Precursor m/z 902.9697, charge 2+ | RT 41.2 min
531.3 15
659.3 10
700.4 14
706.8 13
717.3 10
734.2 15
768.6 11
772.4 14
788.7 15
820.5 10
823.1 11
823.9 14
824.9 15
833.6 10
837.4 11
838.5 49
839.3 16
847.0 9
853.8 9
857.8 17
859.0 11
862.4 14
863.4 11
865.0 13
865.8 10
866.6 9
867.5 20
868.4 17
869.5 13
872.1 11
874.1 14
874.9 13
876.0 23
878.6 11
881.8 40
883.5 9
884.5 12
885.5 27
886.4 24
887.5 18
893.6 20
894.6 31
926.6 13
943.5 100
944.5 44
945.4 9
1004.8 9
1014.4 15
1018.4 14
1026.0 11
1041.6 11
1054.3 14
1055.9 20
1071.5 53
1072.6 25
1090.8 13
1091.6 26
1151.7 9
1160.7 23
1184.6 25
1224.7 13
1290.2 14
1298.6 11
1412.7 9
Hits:
1. ASAYNNLKGNLQNLER | very strong, 99%
PTMs: none; Chemical formula: C76H125N25O26; Monoisotopic mass: 1803.9228 Da; Bonds covered: 11 of 15; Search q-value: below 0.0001; Organism: Mus musculus; Neutral mass: 1803.925 Da
Fragment ions:
* 531.3 = y4
* 659.3 = y5
* 717.3 = b7-NH3
* 734.2 = b7
* 772.4 = y6
* 823.9 = y14 2+
* 862.4 = b8
* 867.5 = y15 2+
* 886.4 = y7
* 887.5 = y7 isotope
* 943.5 = y8
* 944.5 = y8 isotope
* 1071.5 = y9
* 1072.6 = y9 isotope
* 1184.6 = y10
* 1298.6 = y11
* 1412.7 = y12

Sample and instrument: Organism: Mus musculus. Sample details: material: pulmonary artery smooth muscle cells; genotype: BMPR2 mutant, PERK conditional knockout; treatment: hypoxia. Proteins were cut into peptides with trypsin. Instrument = Orbitrap Fusion ETD. Fragment m/z values are accurate only to about 0.5.